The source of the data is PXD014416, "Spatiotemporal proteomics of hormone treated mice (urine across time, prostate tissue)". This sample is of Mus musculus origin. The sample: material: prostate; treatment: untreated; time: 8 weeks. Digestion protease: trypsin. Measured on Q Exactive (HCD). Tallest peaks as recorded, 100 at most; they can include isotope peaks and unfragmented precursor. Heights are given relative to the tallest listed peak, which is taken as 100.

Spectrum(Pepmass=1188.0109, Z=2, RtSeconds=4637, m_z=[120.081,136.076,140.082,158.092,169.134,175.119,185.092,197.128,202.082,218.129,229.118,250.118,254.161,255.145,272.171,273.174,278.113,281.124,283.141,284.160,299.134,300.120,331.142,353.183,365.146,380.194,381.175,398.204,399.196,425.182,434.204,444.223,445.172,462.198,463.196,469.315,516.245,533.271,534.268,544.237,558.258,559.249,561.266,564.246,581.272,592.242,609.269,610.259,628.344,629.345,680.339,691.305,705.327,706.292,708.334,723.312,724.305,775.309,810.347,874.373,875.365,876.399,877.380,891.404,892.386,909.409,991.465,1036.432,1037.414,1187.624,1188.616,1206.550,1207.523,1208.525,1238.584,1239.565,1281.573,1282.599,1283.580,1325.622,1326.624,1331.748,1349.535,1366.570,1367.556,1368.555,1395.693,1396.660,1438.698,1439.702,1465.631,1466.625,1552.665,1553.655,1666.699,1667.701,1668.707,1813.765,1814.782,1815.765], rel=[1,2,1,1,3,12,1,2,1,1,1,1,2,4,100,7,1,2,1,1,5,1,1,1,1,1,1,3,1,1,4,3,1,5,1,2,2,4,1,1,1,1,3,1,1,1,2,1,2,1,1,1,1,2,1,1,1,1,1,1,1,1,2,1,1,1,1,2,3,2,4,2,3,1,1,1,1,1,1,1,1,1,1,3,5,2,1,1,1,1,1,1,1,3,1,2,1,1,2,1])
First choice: VPSNYFNSVC(+57.02)GLC(+57.02)GNFN(+0.98)GDPR (confidence 0.98)
Mods: carbamidomethylation on C10, carbamidomethylation on C13 and deamidation on N17 | Precursor mass error: -1.4 ppm | Backbone bonds with an ion: 15 of 20 | Protein: Mucin-2 (Fcgbpl1, E9PVG8) | Residues the ladder does not order: V1-P2, G11-L12, G14-F16, G18-D19
Labelled peaks: 175.119 [y1]; 272.171 [y2]; 444.223 [y4]; 559.249 [y5]; 877.380 [y8]; 1037.414 [y9]; 1207.523 [y11]; 1367.556 [y12]; 1466.625 [y13]; 1553.655 [y14]; 1667.701 [y15]; 1814.782 [y16]; 197.128 [b2]; 284.160 [b3]; 398.204 [b4]; 561.266 [b5]; 708.334 [b6]; 909.409 [b8]; 158.092 [y1-NH3]; 254.161 [y2-H2O]; 255.145 [y2-NH3]; 1349.535 [y12-H2O]; 380.194 [b4-H2O]; 381.175 [b4-NH3]; 544.237 [b5-NH3]; 691.305 [b6-NH3]; 891.404 [b8-H2O]; 892.386 [b8-NH3]; 991.465 [b9-NH3]; 169.134 [a2]; 533.271 [a5]; 680.339 [a6]; 185.092 [int PS]; 202.082 [int SN]; 250.118 [int NY-CO]; 278.113 [int NY]; 281.124 [int PSN-H2O]; 299.134 [int PSN]; 331.142 [int C(+57.02)GL]; 365.146 [int SNY]; 425.182 [int NYF]; 462.198 [int PSNY]; 609.269 [int PSNYF]; 723.312 [int PSNYFN]; 120.081 [F immonium]; 136.076 [Y immonium]; 273.174 [y2 M+1]; 1208.525 [y11 M+1]; 1368.555 [y12 M+1]; 1668.707 [y15 M+1]